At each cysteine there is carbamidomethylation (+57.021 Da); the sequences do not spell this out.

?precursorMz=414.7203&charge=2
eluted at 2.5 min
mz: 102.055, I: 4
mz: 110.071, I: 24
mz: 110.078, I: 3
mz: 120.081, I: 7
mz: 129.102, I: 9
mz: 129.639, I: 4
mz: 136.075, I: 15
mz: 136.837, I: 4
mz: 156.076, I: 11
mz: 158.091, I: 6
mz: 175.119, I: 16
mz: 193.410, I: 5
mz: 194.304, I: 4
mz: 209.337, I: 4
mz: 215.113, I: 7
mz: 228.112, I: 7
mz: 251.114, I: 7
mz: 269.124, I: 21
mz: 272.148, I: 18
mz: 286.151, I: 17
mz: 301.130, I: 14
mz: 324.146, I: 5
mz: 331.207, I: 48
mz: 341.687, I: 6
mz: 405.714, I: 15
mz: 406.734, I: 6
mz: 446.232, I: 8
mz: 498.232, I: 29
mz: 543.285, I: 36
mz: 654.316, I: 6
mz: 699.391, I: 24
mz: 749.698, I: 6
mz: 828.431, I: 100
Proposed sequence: ERPDVGR, high
Chemical formula: C33H57N13O12 | Precursor error: +1.3 ppm | Backbone bonds with an ion: 5 of 6 | Precursor neutral mass: 827.426 Da | Order not shown by the fragments: V5-G6
Peak identities: a1 = 102.055, y1-NH3 = 158.091, y1 = 175.119, y2-NH3 = 215.113, b2-NH3 = 269.124, y5++ = 272.148, b2 = 286.151, y3 = 331.207, y6-NH3++ = 341.687, prec-H2O++ = 405.714, y4 = 446.232, b4 = 498.232, y5 = 543.285, b6 = 654.316, y6 = 699.391, prec = 828.431

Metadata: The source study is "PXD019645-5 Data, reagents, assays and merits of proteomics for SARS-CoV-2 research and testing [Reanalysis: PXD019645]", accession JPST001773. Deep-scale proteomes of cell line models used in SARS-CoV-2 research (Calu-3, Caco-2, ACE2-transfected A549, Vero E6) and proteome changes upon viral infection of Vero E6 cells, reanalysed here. The proteins had been digested by trypsin. These spectra were measured on Orbitrap Fusion Lumos.